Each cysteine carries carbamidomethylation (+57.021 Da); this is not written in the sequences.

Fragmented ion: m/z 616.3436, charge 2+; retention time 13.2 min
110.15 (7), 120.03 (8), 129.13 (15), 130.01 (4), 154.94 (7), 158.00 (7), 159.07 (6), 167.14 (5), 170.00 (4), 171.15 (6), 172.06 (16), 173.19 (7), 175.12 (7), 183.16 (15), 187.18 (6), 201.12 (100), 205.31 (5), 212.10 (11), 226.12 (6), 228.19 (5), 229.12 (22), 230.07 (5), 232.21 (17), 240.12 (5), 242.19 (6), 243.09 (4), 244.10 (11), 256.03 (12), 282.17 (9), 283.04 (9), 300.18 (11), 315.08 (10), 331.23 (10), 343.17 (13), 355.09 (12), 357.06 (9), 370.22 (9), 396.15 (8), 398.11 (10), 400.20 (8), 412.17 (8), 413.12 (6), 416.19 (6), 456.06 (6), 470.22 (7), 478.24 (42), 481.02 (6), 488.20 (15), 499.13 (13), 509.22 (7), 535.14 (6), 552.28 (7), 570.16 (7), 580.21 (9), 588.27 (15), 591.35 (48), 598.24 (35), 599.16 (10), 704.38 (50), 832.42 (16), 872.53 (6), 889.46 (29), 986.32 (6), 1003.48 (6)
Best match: DINGQLIFVGR 50% or DINGQLLFVGR 50%
I/L variants: identical fragment masses.
Precursor neutral mass: 1230.673 Da
Fragment assignments (first sequence): imm. F = 120.03; y1-NH3+ = 158.00; y1+ = 175.12; a2+ = 201.12; b2-NH3+ = 212.10; b2+ = 229.12; y2+ = 232.21; a3+ = 315.08; y3+ = 331.23; b3+ = 343.17; b4+ = 400.20; y4+ = 478.24; y5+ = 591.35; y6+ = 704.38; y7+ = 832.42; y8-NH3+ = 872.53; y8+ = 889.46; y9+ = 1003.48

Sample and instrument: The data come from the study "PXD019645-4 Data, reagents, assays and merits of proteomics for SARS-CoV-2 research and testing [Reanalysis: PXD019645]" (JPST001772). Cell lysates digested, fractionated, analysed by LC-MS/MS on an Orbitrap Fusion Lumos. Protein digestion was performed with trypsin. Spectrometer: Orbitrap Fusion Lumos. Fragment m/z values are accurate only to about 0.5.